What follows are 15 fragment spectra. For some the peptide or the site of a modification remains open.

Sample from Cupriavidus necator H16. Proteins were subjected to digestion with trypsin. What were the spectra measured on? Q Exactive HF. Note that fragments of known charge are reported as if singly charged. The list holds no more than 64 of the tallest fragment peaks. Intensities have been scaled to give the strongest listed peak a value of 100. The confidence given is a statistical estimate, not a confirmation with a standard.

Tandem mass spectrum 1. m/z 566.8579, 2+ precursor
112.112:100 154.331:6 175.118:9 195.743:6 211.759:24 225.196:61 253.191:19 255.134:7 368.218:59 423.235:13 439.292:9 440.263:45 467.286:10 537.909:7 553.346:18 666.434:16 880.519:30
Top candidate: (+26)-LLDVLLPPAR
How sure: strong
Intensity explained: 88%
Bonds covered: 6 of 9
Order not shown by the fragments: L1-L2, P7-A9
Interpreted peaks: 175.118 -> y1; 440.263 -> y4; 553.346 -> y5; 666.434 -> y6; 880.519 -> y8; 253.191 -> b2; 368.218 -> b3; 467.286 -> b4; 423.235 -> y4-NH3; 112.112 -> a1; 225.196 -> a2; 439.292 -> a4

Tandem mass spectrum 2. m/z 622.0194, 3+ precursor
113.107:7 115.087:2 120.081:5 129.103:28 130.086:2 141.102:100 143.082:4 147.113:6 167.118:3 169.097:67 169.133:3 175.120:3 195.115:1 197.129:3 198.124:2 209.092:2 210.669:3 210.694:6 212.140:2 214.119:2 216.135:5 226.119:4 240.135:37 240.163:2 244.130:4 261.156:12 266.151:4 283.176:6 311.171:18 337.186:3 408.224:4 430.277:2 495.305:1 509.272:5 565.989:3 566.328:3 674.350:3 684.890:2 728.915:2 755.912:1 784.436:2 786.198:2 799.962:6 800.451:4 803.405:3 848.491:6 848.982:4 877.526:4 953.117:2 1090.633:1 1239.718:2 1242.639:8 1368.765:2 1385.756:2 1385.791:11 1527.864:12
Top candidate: (+26)-AAPAAAPVARPLKDTFNK
How sure: strong
Intensity explained: 79%
Bonds covered: 9 of 17
Order not shown by the fragments: A1-A2, P7-D14
Interpreted peaks: 147.113 -> y1; 261.156 -> y2; 509.272 -> y4; 1385.791 -> y12; 1527.864 -> y14; 799.962 -> y15^2+; 565.989 -> y16^3+; 169.097 -> b2; 266.151 -> b3; 337.186 -> b4; 408.224 -> b5; 728.915 -> b15^2+; 129.103 -> y1-H2O; 130.086 -> y1-NH3; 244.130 -> y2-NH3; 1368.765 -> y12-NH3; 684.890 -> y12-NH3^2+; 141.102 -> a2; 115.087 -> internal-AA-CO; 143.082 -> internal-AA; 169.133 -> internal-PV-CO; 197.129 -> internal-PV; 214.119 -> internal-AAA; 240.135 -> internal-APA; 311.171 -> internal-APAA; 120.081 -> F immonium; 566.328 -> y16^3+ iso1

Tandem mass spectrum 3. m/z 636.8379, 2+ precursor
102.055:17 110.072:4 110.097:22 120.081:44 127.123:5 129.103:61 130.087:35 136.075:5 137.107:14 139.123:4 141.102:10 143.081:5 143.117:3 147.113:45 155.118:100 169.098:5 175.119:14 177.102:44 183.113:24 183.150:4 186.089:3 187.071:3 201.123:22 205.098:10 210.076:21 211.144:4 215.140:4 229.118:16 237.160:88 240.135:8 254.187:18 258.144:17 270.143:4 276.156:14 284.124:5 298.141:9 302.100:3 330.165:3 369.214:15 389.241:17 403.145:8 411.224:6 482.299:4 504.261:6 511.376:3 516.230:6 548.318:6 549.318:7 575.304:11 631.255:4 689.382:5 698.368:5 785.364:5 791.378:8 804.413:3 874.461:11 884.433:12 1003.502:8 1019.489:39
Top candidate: (+26)-VKDLTDADLEK
How sure: strong
Intensity explained: 47%
Bonds covered: 8 of 10
Order not shown by the fragments: V1-K2, T5-D6
Interpreted peaks: 147.113 -> y1; 276.156 -> y2; 389.241 -> y3; 504.261 -> y4; 575.304 -> y5; 791.378 -> y7; 1019.489 -> y9; 254.187 -> b2; 369.214 -> b3; 482.299 -> b4; 698.368 -> b6; 884.433 -> b8; 129.103 -> y1-H2O; 130.087 -> y1-NH3; 258.144 -> y2-H2O; 237.160 -> b2-NH3; 302.100 -> internal-DAD; 330.165 -> internal-DLT; 403.145 -> internal-TDAD; 102.055 -> E immonium

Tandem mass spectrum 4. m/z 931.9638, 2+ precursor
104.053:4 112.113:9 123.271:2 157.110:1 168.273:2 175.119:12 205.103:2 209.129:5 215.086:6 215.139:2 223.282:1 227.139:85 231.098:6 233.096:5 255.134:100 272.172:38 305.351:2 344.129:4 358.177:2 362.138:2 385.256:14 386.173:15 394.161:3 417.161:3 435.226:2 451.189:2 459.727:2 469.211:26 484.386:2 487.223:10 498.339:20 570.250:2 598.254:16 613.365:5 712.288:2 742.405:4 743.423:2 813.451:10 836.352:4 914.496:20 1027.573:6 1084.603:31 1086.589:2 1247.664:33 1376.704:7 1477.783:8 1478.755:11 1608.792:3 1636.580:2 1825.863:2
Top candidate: (+26)-DLMTEYGLTAEDILPR
How sure: strong
Intensity explained: 89%
Bonds covered: 14 of 15
Order not shown by the fragments: D1-L2
Interpreted peaks: 175.119 -> y1; 272.172 -> y2; 385.256 -> y3; 498.339 -> y4; 613.365 -> y5; 742.405 -> y6; 813.451 -> y7; 914.496 -> y8; 1027.573 -> y9; 1084.603 -> y10; 1247.664 -> y11; 1376.704 -> y12; 1608.792 -> y14; 255.134 -> b2; 386.173 -> b3; 487.223 -> b4; 836.352 -> b7; 469.211 -> b4-H2O; 598.254 -> b5-H2O; 227.139 -> a2; 358.177 -> a3; 215.086 -> internal-MT-H2O; 215.139 -> internal-LT; 231.098 -> internal-TE; 233.096 -> internal-MT; 344.129 -> internal-MTE-H2O; 362.138 -> internal-MTE; 394.161 -> internal-TEY; 417.161 -> internal-TAED; 435.226 -> internal-YGLT; 104.053 -> M immonium

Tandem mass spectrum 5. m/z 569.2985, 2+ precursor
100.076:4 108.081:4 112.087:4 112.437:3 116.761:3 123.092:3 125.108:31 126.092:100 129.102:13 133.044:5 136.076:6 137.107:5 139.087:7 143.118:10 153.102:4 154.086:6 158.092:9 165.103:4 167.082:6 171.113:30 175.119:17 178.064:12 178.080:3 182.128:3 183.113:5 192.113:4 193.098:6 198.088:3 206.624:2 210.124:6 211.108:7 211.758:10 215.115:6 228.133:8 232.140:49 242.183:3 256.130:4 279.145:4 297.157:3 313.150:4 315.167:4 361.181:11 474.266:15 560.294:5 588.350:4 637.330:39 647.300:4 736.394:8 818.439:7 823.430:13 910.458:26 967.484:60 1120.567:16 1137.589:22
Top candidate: (ac)-KGSSVYIEGR
How sure: strong
Intensity explained: 56%
Bonds covered: 9 of 9
Order not shown by the fragments: none
Interpreted peaks: 175.119 -> y1; 232.140 -> y2; 361.181 -> y3; 474.266 -> y4; 637.330 -> y5; 736.394 -> y6; 823.430 -> y7; 910.458 -> y8; 967.484 -> y9; 171.113 -> b1; 228.133 -> b2; 315.167 -> b3; 158.092 -> y1-NH3; 215.115 -> y2-NH3; 210.124 -> b2-H2O; 211.108 -> b2-NH3; 297.157 -> b3-H2O; 647.300 -> b6-NH3; 143.118 -> a1; 560.294 -> precursor-H2O^2+; 1137.589 -> precursor; 112.087 -> R-NH3 immonium; 136.076 -> Y immonium

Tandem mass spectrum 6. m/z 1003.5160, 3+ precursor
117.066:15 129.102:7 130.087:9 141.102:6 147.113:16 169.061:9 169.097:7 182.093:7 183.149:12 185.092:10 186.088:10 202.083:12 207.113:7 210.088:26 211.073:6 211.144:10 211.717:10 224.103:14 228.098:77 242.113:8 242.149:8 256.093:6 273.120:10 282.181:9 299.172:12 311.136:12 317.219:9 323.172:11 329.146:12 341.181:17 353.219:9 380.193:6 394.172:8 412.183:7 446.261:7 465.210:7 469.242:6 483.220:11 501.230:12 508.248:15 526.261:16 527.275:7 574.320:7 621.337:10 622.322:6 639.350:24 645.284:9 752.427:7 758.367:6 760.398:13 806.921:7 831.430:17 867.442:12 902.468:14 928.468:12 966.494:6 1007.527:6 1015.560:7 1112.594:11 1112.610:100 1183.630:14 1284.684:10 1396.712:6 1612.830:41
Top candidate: (ac)-GQLQGLIDSAVSNAPSGSTAPLAAWQEAVK
How sure: moderate
Interpreted peaks: 147.113 -> y1; 317.219 -> y3; 446.261 -> y4; 574.320 -> y5; 760.398 -> y6; 831.430 -> y7; 902.468 -> y8; 1015.560 -> y9; 1112.610 -> y10; 1183.630 -> y11; 1284.684 -> y12; 1612.830 -> y16; 806.921 -> y16^2+; 228.098 -> b2; 341.181 -> b3; 469.242 -> b4; 526.261 -> b5; 639.350 -> b6; 752.427 -> b7; 867.442 -> b8; 1396.712 -> b14; 129.102 -> y1-H2O; 130.087 -> y1-NH3; 210.088 -> b2-H2O; 211.073 -> b2-NH3; 323.172 -> b3-H2O; 508.248 -> b5-H2O; 621.337 -> b6-H2O; 622.322 -> b6-NH3; 1007.527 -> b10-H2O; 141.102 -> internal-AP-CO; 169.097 -> internal-AP; 183.149 -> internal-PL-CO; 185.092 -> internal-PS; 186.088 -> internal-QG; 202.083 -> internal-SN; 211.144 -> internal-PL; 224.103 -> internal-PSG-H2O; 242.113 -> internal-PSG; 242.149 -> internal-QL; 273.120 -> internal-SNA; 282.181 -> internal-APL; 299.172 -> internal-LQG; 311.136 -> internal-QEA-H2O; 329.146 -> internal-QEA; 353.219 -> internal-APLA; 501.230 -> internal-PSGSTA

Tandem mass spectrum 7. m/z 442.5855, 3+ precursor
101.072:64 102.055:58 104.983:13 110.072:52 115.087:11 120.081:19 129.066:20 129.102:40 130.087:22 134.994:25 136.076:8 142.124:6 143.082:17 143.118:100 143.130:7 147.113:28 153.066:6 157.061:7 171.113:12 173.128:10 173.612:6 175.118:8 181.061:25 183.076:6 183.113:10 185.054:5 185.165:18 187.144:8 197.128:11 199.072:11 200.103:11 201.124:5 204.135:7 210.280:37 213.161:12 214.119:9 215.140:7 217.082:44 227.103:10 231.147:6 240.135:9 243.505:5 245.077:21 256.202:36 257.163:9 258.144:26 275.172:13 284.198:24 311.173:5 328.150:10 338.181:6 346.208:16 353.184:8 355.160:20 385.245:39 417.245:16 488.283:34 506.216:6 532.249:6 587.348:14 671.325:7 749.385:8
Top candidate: (cam)-ILTPEQVAAAQK
How sure: strong
Intensity explained: 53%
Bonds covered: 9 of 11
Order not shown by the fragments: P4-Q6
Interpreted peaks: 147.113 -> y1; 275.172 -> y2; 346.208 -> y3; 417.245 -> y4; 488.283 -> y5; 587.348 -> y6; 171.113 -> b1; 284.198 -> b2; 385.245 -> b3; 129.102 -> y1-H2O; 130.087 -> y1-NH3; 257.163 -> y2-H2O; 258.144 -> y2-NH3; 143.118 -> a1; 256.202 -> a2; 214.119 -> internal-AAA; 328.150 -> internal-TPE; 355.160 -> internal-PEQ; 101.072 -> Q immonium; 102.055 -> E immonium

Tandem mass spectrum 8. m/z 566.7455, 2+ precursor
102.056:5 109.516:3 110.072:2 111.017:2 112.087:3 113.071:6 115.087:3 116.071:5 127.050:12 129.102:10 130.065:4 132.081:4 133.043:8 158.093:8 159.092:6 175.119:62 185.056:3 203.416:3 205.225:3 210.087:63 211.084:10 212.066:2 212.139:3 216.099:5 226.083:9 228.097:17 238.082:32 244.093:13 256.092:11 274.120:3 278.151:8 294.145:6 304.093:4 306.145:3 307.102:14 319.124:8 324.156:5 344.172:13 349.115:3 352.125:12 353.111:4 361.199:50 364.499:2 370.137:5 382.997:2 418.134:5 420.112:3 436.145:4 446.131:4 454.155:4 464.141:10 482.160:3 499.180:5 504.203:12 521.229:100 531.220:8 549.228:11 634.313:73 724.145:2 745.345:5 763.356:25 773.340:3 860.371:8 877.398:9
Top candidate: N(-nh3)GTNELC(cam)WR
How sure: moderate
Interpreted peaks: 175.119 -> y1; 361.199 -> y2; 521.229 -> y3; 634.313 -> y4; 763.356 -> y5; 877.398 -> y6; 256.092 -> b3; 370.137 -> b4; 499.180 -> b5; 158.093 -> y1-NH3; 344.172 -> y2-NH3; 504.203 -> y3-NH3; 745.345 -> y5-H2O; 860.371 -> y6-NH3; 238.082 -> b3-H2O; 352.125 -> b4-H2O; 353.111 -> b4-NH3; 127.050 -> a2; 228.097 -> a3; 216.099 -> internal-TN; 226.083 -> internal-NE-H2O; 244.093 -> internal-NE; 274.120 -> internal-LC(cam); 102.056 -> E immonium; 112.087 -> R-NH3 immonium; 133.043 -> C(cam) immonium; 159.092 -> W immonium

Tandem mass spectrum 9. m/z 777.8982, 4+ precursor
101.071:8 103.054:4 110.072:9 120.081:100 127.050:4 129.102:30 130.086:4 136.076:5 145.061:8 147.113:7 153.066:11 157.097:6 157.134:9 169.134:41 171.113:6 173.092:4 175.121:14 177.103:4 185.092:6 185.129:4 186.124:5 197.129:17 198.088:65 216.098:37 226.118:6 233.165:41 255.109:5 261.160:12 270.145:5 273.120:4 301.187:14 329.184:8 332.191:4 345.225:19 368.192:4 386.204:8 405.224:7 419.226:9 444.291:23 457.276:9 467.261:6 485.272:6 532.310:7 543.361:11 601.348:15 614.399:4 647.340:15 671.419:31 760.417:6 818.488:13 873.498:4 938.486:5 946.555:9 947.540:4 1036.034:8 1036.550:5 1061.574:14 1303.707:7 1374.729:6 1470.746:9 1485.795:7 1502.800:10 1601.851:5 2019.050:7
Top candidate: GSALGVN(deam)GFNTATTTNVQANKDQFGAVVGLR
How sure: weak
Alternatives: GSALGVNGFN(deam)TATTTNVQANKDQFGAVVGLR (very weak); GSALGVNGFNTATTTN(deam)VQANKDQFGAVVGLR (very weak)
Interpreted peaks for the first candidate: 175.121 -> y1; 345.225 -> y3; 444.291 -> y4; 543.361 -> y5; 614.399 -> y6; 671.419 -> y7; 818.488 -> y8; 946.555 -> y9; 1061.574 -> y10; 1303.707 -> y12; 1502.800 -> y14; 2019.050 -> y19; 145.061 -> b2; 216.098 -> b3; 329.184 -> b4; 386.204 -> b5; 485.272 -> b6; 1036.550 -> y20-H2O^2+; 127.050 -> b2-H2O; 198.088 -> b3-H2O; 368.192 -> b5-H2O; 467.261 -> b6-H2O; 301.187 -> a4; 457.276 -> a6; 129.102 -> internal-GV-CO; 157.097 -> internal-GV; 157.134 -> internal-AL-CO; 171.113 -> internal-LG; 173.092 -> internal-TA; 185.129 -> internal-AL; 101.071 -> Q immonium; 120.081 -> F immonium

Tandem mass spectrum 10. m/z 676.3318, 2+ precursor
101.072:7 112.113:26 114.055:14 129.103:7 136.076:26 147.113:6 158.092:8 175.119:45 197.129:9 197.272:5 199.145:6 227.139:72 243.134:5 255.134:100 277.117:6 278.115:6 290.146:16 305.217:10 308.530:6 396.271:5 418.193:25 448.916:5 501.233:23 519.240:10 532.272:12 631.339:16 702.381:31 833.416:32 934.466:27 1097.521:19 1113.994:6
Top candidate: (+26)-LDYTMAVIEDR
How sure: strong
Intensity explained: 83%
Bonds covered: 8 of 10
Order not shown by the fragments: L1-D2, I8-E9
Interpreted peaks: 175.119 -> y1; 290.146 -> y2; 532.272 -> y4; 631.339 -> y5; 702.381 -> y6; 833.416 -> y7; 934.466 -> y8; 1097.521 -> y9; 255.134 -> b2; 418.193 -> b3; 519.240 -> b4; 158.092 -> y1-NH3; 501.233 -> b4-H2O; 112.113 -> a1; 227.139 -> a2; 243.134 -> internal-IE; 136.076 -> Y immonium

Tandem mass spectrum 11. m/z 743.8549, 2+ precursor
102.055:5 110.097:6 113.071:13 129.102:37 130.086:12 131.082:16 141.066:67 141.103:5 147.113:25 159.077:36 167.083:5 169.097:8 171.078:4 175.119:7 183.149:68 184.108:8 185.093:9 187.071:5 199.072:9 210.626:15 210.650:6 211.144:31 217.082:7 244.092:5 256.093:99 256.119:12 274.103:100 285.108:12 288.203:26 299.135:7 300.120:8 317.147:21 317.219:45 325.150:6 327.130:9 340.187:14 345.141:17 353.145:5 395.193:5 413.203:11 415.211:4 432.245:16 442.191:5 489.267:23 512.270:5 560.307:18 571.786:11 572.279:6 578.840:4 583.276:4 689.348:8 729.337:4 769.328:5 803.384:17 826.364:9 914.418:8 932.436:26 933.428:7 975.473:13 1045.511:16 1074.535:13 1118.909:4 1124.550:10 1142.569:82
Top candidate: GTDAPIENEAGN(deam)GLK
How sure: very strong
Intensity explained: 79%
Bonds covered: 12 of 14
Order not shown by the fragments: G1-T2, G13-L14
Interpreted peaks: 147.113 -> y1; 317.219 -> y3; 432.245 -> y4; 489.267 -> y5; 560.307 -> y6; 689.348 -> y7; 803.384 -> y8; 932.436 -> y9; 1045.511 -> y10; 1142.569 -> y11; 571.786 -> y11^2+; 159.077 -> b2; 274.103 -> b3; 345.141 -> b4; 442.191 -> b5; 129.102 -> y1-H2O; 130.086 -> y1-NH3; 914.418 -> y9-H2O; 1124.550 -> y11-H2O; 141.066 -> b2-H2O; 256.093 -> b3-H2O; 327.130 -> b4-H2O; 131.082 -> a2; 317.147 -> a4; 141.103 -> internal-AP-CO; 169.097 -> internal-AP; 183.149 -> internal-PI-CO; 187.071 -> internal-DA; 199.072 -> internal-TD-H2O; 211.144 -> internal-PI; 217.082 -> internal-TD; 244.092 -> internal-EN; 340.187 -> internal-PIE; 583.276 -> internal-PIENE; 102.055 -> E immonium

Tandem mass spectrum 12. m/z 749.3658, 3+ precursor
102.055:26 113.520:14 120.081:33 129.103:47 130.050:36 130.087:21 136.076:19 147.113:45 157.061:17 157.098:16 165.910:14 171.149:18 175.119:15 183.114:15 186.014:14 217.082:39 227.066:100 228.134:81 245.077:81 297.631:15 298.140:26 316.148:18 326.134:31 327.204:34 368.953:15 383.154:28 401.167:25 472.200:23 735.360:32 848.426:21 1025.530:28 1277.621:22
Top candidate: (ac)-DSVGAVVLGEYEHISEGDTVK
How sure: weak
Interpreted peaks: 147.113 -> y1; 735.360 -> y7; 848.426 -> y8; 1277.621 -> y11; 245.077 -> b2; 401.167 -> b4; 472.200 -> b5; 129.103 -> y1-H2O; 130.087 -> y1-NH3; 227.066 -> b2-H2O; 326.134 -> b3-H2O; 383.154 -> b4-H2O; 130.050 -> a1; 217.082 -> a2; 316.148 -> a3; 157.098 -> internal-VG; 228.134 -> internal-VGA; 327.204 -> internal-VGAV; 102.055 -> E immonium; 136.076 -> Y immonium

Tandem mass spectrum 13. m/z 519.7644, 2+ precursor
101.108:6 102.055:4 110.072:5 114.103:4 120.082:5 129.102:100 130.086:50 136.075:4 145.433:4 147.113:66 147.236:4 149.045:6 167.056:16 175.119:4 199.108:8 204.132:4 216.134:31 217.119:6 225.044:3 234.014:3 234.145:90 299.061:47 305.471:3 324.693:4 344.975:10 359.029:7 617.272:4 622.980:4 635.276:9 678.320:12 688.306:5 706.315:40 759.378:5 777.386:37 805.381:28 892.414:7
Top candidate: (ac)-SRDFSAVSK
How sure: moderate
Interpreted peaks: 147.113 -> y1; 234.145 -> y2; 635.276 -> b5; 706.315 -> b6; 805.381 -> b7; 892.414 -> b8; 129.102 -> y1-H2O; 130.086 -> y1-NH3; 216.134 -> y2-H2O; 217.119 -> y2-NH3; 617.272 -> b5-H2O; 688.306 -> b6-H2O; 102.055 -> a1; 678.320 -> a6; 777.386 -> a7; 101.108 -> K immonium; 120.082 -> F immonium

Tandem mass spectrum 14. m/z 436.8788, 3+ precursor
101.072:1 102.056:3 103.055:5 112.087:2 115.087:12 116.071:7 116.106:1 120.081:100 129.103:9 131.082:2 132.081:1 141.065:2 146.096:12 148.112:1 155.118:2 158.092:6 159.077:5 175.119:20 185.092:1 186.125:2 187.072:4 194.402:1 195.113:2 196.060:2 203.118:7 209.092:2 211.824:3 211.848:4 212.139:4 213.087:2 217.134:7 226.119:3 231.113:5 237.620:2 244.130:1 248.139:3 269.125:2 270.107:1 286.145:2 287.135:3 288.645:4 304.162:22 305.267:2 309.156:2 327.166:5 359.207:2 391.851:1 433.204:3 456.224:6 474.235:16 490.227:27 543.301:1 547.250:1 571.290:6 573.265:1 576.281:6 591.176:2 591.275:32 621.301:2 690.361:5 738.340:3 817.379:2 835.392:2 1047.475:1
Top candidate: (+26)-FGKDPFTGEER
How sure: strong
Intensity explained: 74%
Bonds covered: 9 of 10
Order not shown by the fragments: F1-G2
Interpreted peaks: 175.119 -> y1; 304.162 -> y2; 433.204 -> y3; 490.227 -> y4; 591.275 -> y5; 738.340 -> y6; 835.392 -> y7; 231.113 -> b2; 359.207 -> b3; 474.235 -> b4; 237.620 -> b4^2+; 571.290 -> b5; 286.145 -> b5^2+; 158.092 -> y1-NH3; 287.135 -> y2-NH3; 573.265 -> y5-H2O; 817.379 -> y7-H2O; 456.224 -> b4-H2O; 146.096 -> a1; 203.118 -> a2; 131.082 -> internal-TG-CO; 141.065 -> internal-TG-H2O; 159.077 -> internal-TG; 185.092 -> internal-DP-CO; 186.125 -> internal-GK; 187.072 -> internal-GE; 213.087 -> internal-DP; 244.130 -> internal-KD; 102.056 -> E immonium; 112.087 -> R-NH3 immonium; 120.081 -> F immonium

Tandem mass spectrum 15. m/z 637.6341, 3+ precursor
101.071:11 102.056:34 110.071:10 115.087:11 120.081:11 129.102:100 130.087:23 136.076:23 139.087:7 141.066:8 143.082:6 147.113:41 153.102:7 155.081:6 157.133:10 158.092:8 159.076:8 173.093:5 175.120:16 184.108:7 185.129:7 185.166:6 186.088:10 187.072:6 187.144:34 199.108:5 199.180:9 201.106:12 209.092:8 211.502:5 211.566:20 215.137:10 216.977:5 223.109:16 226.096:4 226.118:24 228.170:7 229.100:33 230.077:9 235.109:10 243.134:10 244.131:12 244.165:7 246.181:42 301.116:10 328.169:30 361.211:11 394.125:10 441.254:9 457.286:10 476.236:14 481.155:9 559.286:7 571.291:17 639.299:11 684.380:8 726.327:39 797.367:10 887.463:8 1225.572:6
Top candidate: DKPMVLEADNASYDDVK as its M+1 isotope
How sure: very strong
Intensity explained: 56%
Bonds covered: 10 of 16
Order not shown by the fragments: D1-K2, P3-V5, E7-N10
Interpreted peaks: 147.113 -> y1; 246.181 -> y2; 361.211 -> y3; 476.236 -> y4; 639.299 -> y5; 726.327 -> y6; 797.367 -> y7; 244.131 -> b2; 571.291 -> b5; 684.380 -> b6; 129.102 -> y1-H2O; 130.087 -> y1-NH3; 228.170 -> y2-H2O; 226.118 -> b2-H2O; 301.116 -> internal-ADN; 328.169 -> internal-PMV; 394.125 -> internal-YDD; 441.254 -> internal-PMVL; 481.155 -> internal-SYDD; 102.056 -> E immonium; 136.076 -> Y immonium